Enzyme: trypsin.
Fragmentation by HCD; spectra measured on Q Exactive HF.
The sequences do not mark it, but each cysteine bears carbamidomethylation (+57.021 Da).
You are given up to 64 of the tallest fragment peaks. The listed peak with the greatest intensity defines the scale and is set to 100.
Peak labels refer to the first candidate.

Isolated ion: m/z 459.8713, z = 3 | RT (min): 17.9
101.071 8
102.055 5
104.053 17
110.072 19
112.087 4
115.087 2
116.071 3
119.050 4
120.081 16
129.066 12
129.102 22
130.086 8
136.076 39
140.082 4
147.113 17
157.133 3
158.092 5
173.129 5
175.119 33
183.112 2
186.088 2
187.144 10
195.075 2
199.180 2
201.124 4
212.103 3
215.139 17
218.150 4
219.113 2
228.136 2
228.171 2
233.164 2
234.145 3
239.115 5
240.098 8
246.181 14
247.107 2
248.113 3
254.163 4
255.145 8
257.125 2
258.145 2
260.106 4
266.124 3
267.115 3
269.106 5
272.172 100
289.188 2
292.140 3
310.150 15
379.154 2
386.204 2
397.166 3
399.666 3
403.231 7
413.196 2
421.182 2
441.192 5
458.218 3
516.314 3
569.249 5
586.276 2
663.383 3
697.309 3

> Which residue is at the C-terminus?
It is arginine (R).

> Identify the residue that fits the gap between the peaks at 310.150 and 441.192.
The gap comes to 131.042. The residue that fits is methionine (M), residue mass 131.040.

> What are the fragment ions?
y1 +R 175.12 | y2 +P 272.17 | b3 +ATH 310.15 | b4 +M 441.19 | b5 +Q 569.25 | b6 +Q 697.31 | y1-17 158.09 | y2-18 254.16 | y2-17 255.15 | b3-18 292.14 | a4 413.20 | internal TH 239.12 | internal QQ 257.13 | internal MQ 260.11 | internal HM 269.11 | internal HMQ 397.17 | imm Q 101.07 | imm M 104.05 | imm H 110.07 | imm R-17 112.09 | imm Y 136.08

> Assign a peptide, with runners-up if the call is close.
ATHMQQYMDPR
Estimated probability: 99%
Competing matches: none close

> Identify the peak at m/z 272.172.
m/z 272.172 is identified as y2, representing the last 2 residues (PR), charge 1+.

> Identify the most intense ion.
It is y2 at m/z 272.172: the last 2 residues (PR), charge 1+.

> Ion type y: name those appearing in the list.
y1 and y2.

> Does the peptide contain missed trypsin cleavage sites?
No, none.